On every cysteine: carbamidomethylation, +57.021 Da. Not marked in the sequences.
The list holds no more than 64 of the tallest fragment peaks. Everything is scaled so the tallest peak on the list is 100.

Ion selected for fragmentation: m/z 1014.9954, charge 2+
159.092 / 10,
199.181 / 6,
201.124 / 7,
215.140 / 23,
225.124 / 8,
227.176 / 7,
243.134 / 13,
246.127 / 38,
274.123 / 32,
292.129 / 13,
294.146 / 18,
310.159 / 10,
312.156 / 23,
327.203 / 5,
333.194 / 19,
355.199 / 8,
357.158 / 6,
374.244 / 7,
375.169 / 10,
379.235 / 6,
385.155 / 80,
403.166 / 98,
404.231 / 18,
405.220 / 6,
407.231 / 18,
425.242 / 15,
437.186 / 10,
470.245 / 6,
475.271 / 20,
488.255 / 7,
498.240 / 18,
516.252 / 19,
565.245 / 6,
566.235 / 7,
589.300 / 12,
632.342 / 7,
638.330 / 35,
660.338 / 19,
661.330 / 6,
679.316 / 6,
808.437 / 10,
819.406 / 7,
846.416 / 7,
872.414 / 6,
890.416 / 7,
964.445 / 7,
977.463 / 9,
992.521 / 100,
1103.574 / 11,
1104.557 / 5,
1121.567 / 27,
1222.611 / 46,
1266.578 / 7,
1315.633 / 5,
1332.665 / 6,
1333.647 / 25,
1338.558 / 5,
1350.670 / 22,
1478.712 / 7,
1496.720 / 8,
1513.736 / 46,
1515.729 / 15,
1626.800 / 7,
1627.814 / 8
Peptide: EICIYQTEPSGIYAAWK
Match probability: 99%
Calculated mass: 2027.9663 Da
Precursor error: +4.9 ppm
Cleavages seen: 12 of 16
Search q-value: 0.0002
Precursor neutral mass: 2027.976 Da
Residues the ladder does not order: E1-I2, P9-S10, G11-I12, W16-K17
Annotation:
- 992.521: y9
- 403.166: b3
- 385.155: b3-H2O
- 1222.611: y11
- 1513.736: y13
- 246.127: IC-CO internal
- 638.330: y5
- 274.123: IC internal
- 1121.567: y10
- 1333.647: y12-NH3
- 215.140: a2
- 1350.670: y12
- 475.271: y4
- 516.252: b4
- 333.194: y2
- 404.231: y3
- 498.240: b4-H2O
- 243.134: b2
- 292.129: YQ internal
- 589.300: PSGIYA internal
- 808.437: y7
- 437.186: CIY internal
- 375.169: a3
- 159.092: Imm-W
- 355.199: PSGI internal
- 1627.814: y14 13C
- 225.124: b2-H2O
- 1496.720: y13-NH3
- 488.255: y9-NH3^2
- 890.416: b7-H2O
- 1626.800: y14
- 679.316: b5
- 1332.665: y12-H2O
- 565.245: CIYQ internal

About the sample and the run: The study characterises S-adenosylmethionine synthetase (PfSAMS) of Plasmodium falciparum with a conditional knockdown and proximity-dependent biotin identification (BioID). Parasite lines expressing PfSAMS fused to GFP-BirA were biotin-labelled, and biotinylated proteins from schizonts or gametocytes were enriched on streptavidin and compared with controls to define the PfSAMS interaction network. Experimental condition: organism: Plasmodium falciparum; strain: NF54; extract: streptavidin pull-down of biotinylated proteins; method: nanoLC-MS/MS Orbitrap Exploris 480 DDA positive mode. Proteins were subjected to digestion with trypsin. How were the ions fragmented? By HCD.